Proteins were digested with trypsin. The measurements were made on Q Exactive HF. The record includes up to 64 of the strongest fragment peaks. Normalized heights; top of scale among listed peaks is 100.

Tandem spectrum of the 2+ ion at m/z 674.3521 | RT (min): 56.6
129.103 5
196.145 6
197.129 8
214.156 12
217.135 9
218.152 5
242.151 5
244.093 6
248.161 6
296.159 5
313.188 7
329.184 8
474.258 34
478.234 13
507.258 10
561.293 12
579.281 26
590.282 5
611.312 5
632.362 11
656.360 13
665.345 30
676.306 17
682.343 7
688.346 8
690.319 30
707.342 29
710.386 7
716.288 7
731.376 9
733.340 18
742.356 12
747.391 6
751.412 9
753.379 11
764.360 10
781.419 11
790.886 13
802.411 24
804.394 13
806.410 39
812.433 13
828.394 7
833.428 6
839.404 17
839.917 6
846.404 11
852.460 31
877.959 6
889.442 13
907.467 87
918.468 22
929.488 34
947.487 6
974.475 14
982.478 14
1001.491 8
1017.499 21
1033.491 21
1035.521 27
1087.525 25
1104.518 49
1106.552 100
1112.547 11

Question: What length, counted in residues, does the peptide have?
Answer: 12 residues in total.

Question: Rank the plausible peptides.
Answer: {"QLAQTVQTMEAK": "99%"}

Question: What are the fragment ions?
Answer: [(218.152, "y2 +AK"), (478.234, "y4 +ME"), (579.281, "y5 +T"), (707.342, "y6 +Q"), (806.410, "y7 +V"), (907.467, "y8 +T"), (1035.521, "y9 +Q"), (1106.552, "y10 +A"), (242.151, "b2 +QL"), (313.188, "b3 +A"), (129.103, "y1-H2O"), (329.184, "y3-H2O"), (690.319, "y6-NH3"), (889.442, "y8-H2O"), (1017.499, "y9-H2O"), (296.159, "b3-NH3"), (751.412, "b7-H2O"), (852.460, "b8-H2O"), (1112.547, "b10-H2O"), (214.156, "a2"), (665.345, "parent-H2O(2+)")]

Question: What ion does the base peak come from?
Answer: The peak at m/z 1106.552 is assigned to y10, which represents the last 10 residues (AQTVQTMEAK), charge 1+.

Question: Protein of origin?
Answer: 26S proteasome non-ATPase regulatory subunit,putative (BN1205_073380, B9PKI5, Toxoplasma gondii), residues 308 to 319.

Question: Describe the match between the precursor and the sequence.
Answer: The m/z should be 674.3505 in theory, so the error is +2.4 ppm.

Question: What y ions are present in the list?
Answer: y2, y4, y5, y6, y7, y8, y9 and y10.